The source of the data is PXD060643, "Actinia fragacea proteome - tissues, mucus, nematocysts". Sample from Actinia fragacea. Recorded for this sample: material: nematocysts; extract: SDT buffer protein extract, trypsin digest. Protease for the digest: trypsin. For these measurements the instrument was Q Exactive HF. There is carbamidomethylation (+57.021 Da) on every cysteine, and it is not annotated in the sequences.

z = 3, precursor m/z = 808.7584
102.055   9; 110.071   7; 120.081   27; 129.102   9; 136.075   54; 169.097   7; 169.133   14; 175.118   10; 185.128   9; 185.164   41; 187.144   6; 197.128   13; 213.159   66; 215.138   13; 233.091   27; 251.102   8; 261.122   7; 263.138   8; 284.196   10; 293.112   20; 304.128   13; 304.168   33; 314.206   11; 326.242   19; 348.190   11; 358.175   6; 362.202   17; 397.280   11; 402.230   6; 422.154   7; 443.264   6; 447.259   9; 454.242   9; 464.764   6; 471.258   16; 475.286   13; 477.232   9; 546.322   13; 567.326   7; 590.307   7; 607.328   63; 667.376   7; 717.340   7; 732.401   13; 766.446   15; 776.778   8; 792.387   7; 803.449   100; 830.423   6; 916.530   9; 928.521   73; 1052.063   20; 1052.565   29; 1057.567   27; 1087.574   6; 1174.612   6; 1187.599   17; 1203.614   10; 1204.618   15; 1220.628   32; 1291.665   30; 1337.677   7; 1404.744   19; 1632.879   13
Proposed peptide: YSAPPYLPVVYEELPVPPTHR
Certainty: 90%
PTMs: none
Formula: C116H170N26O31
Share of listed intensity explained: 42%
Bonds covered: 9 of 20
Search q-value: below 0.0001
Residues whose order the peaks leave open: Y1-S2, P4-L7, P8-V10, P15-V16, P17-H20
What each peak is:
imm. E	102.055
imm. H	110.071
imm. Y	136.075
y1	175.118
b2-H2O	233.091
b2	251.102
b3-H2O	304.128
y5++	304.168
PPY internal	358.175
y7++	402.230
YEE internal	422.154
PPYL internal	471.258
y5-NH3	590.307
y5	607.328
PPYLPV internal	667.376
PVVYEE internal	717.340
b7	792.387
y7	803.449
y8	916.530
y18++	1052.063
y18++ 13C	1052.565
b10	1087.574
y10	1174.612
y11	1337.677
y14	1632.879